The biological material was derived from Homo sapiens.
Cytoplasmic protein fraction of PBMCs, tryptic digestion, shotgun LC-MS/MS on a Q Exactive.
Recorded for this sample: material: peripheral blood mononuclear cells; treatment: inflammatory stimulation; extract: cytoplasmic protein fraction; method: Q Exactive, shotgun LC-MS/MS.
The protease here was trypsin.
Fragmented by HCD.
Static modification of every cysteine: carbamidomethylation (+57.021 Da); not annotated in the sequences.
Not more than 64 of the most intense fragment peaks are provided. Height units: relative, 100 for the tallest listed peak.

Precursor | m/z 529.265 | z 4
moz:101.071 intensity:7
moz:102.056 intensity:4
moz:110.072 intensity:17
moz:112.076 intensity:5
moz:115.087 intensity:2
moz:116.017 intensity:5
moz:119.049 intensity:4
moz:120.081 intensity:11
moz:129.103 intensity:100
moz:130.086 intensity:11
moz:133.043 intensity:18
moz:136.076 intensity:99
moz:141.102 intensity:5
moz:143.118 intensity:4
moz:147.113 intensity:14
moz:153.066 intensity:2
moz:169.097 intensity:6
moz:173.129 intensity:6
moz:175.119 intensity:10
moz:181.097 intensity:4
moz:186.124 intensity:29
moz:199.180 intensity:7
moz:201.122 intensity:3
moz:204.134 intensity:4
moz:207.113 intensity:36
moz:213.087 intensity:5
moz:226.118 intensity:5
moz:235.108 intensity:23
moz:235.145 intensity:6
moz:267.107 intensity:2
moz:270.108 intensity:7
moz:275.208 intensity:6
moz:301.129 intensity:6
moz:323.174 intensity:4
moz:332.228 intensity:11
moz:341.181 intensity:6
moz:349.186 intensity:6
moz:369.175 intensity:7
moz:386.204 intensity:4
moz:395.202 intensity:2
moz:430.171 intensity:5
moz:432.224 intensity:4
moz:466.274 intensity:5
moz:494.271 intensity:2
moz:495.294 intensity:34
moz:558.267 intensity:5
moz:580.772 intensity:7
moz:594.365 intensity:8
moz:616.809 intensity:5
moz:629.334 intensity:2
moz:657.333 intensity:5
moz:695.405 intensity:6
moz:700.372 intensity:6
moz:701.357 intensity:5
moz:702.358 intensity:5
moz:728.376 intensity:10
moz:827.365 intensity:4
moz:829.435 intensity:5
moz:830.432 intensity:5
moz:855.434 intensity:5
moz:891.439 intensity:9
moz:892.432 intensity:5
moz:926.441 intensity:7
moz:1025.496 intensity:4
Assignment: AYVKEHYPN[Deamidated]GVCTVYGKK (99%)
Formula: C96H144N24O28S; Monoisotopic mass: 2113.0303 Da; Bonds covered: 11 of 17; Order taken from the database: A1-Y2, V3-H6, P8-G10
Marked peaks: y1-H2O = 129.103, imm. Y = 136.076, a2 = 207.113, y4 = 495.294, internal GK = 186.124, b2 = 235.108, imm. C(cam) = 133.043, imm. H = 110.072, y1 = 147.113, y1-NH3 = 130.086, y3 = 332.228, b6 = 728.376, b7 = 891.439, y5 = 594.365, b10++ = 580.772, internal PN[Deamidated]G = 270.108, internal PN[Deamidated]GV = 369.175, internal YGK = 349.186, a6 = 700.372, internal HY = 301.129, y6 = 695.405, y2 = 275.208, internal TV-CO = 173.129, internal PN[Deamidated] = 213.087, internal EHY = 430.171, internal KEHY = 558.267, y7 = 855.434, imm. E = 102.056, internal TV = 201.122, internal KEH = 395.202, internal VKEH = 494.271, internal EH = 267.107